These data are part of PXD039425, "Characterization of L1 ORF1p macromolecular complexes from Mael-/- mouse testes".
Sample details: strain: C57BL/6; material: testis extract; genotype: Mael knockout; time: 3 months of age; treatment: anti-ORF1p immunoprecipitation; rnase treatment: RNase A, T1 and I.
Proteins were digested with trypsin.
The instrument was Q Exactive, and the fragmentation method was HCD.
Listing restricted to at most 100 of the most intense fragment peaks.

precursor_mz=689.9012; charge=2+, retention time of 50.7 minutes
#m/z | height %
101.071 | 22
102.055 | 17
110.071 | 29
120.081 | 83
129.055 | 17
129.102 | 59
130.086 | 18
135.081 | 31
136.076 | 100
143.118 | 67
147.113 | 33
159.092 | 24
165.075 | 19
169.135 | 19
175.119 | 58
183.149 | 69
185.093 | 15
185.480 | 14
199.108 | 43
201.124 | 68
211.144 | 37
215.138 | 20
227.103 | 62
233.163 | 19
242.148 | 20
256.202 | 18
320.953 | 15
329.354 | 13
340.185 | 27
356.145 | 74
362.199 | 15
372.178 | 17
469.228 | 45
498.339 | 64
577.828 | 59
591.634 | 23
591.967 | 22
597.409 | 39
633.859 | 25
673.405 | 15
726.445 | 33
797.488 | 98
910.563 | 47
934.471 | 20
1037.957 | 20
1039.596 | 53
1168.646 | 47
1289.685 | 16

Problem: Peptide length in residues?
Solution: Its length is 12 residues.

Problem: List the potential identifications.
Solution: {"LPEELAEVPLIR": 0.99}

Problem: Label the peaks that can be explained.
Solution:
102.06 → imm E
175.12 → y1
183.15 → a2
211.14 → b2
340.19 → b3
356.15 → PEE internal
372.18 → EEL internal
469.23 → b4
498.34 → y4
597.41 → y5
726.45 → y6
797.49 → y7
910.56 → y8
1039.60 → y9
1168.65 → y10

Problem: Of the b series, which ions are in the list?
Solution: b2, b3 and b4.

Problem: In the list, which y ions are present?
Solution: y1, y4, y5, y6, y7, y8, y9 and y10.

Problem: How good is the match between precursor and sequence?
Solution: theoretical_mz=689.9007; error=+0.8 ppm.

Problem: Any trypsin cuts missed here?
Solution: None present.